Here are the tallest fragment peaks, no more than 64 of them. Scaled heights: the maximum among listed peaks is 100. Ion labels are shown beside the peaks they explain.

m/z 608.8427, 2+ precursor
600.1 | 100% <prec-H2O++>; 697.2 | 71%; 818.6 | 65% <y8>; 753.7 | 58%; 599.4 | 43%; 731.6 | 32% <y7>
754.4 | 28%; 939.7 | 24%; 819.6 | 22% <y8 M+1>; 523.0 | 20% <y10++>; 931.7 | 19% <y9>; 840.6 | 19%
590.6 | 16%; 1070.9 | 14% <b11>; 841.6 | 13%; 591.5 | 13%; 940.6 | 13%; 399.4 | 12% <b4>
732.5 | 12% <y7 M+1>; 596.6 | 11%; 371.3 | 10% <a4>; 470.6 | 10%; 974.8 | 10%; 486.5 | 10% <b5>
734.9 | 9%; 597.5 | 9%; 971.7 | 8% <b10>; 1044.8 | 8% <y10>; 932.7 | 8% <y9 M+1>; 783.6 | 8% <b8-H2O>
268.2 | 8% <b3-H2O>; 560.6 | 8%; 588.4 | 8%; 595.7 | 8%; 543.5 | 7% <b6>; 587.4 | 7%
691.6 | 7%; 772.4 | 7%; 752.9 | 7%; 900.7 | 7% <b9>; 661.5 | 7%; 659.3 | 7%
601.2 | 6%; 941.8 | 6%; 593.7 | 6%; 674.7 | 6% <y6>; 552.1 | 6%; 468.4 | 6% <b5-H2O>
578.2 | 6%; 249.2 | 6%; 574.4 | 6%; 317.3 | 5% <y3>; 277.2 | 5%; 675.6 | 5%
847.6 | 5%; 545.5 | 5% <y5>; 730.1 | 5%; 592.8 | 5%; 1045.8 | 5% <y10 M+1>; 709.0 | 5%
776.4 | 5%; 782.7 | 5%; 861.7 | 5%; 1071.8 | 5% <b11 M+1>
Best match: ATLLSGEEVAVK
Posterior probability: 99%
Formula: C53H93N13O19
Calculated mass: 1215.6711 Da
Share of listed intensity explained: 45%
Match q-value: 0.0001
Observed mass: 1215.671 Da

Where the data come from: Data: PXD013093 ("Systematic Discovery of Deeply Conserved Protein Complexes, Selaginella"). Sample origin: Selaginella moellendorffii. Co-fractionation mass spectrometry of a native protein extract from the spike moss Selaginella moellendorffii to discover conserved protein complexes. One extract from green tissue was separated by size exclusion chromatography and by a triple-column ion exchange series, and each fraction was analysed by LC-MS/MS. Sample details: run type: fraction series; material: green tissue; extract: native protein extract, size exclusion chromatography; fraction: SEC fraction 20. Protease: trypsin. Instrument used: Orbitrap Fusion Lumos. Fragments were measured at unit resolution, so match them within 0.5 m/z.